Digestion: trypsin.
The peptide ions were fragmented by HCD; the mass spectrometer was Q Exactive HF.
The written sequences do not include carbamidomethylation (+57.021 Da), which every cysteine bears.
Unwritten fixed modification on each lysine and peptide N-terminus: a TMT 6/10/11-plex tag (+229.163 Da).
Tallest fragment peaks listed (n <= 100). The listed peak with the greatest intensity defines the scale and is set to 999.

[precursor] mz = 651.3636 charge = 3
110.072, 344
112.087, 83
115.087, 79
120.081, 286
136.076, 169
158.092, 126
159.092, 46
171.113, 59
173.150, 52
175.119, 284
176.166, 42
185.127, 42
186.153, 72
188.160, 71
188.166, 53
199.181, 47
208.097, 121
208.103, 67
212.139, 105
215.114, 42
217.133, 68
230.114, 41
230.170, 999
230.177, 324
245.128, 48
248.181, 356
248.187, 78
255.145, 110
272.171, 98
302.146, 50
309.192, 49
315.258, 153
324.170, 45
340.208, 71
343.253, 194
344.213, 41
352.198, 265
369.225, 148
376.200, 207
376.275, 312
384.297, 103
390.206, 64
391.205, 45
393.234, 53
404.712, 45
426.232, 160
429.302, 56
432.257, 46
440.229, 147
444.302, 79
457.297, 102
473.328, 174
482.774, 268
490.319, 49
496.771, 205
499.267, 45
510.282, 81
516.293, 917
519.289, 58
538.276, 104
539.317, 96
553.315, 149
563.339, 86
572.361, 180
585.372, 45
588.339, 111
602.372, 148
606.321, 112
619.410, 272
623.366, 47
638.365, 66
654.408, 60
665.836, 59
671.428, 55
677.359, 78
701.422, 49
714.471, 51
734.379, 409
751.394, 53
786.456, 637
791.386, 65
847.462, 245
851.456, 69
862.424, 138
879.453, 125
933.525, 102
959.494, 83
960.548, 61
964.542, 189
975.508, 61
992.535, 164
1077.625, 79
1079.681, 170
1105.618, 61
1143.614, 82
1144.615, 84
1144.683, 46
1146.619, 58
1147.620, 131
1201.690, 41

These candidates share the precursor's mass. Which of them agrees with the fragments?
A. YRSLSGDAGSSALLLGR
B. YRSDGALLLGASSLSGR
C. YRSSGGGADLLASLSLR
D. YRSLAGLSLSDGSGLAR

Select B (YRSDGALLLGASSLSGR). For the b and y ions, the match counts are 2 for A, 20 for B, 2 for C and 4 for D.

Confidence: 99%
Peak assignments: 112.087 (immonium R-NH3), 136.076 (immonium Y), 158.092 (y1-NH3), 175.119 (y1), 215.114 (y2-NH3), 230.170 (whole tag), 302.146 (y3-NH3), 376.200 (b4++), 393.234 (b1), 404.712 (b5++), 432.257 (y4), 440.229 (b6++), 496.771 (b7++), 519.289 (y5), 553.315 (b8++), 606.321 (y6), 638.365 (b10++), 677.359 (y7), 734.379 (y8), 751.394 (b4), 791.386 (b5-NH3), 847.462 (y9), 851.456 (a6), 862.424 (b6-NH3), 879.453 (b6), 960.548 (y10), 964.542 (a7), 975.508 (b7-NH3), 992.535 (b7), 1077.625 (a8), 1105.618 (b8), 1201.690 (y13)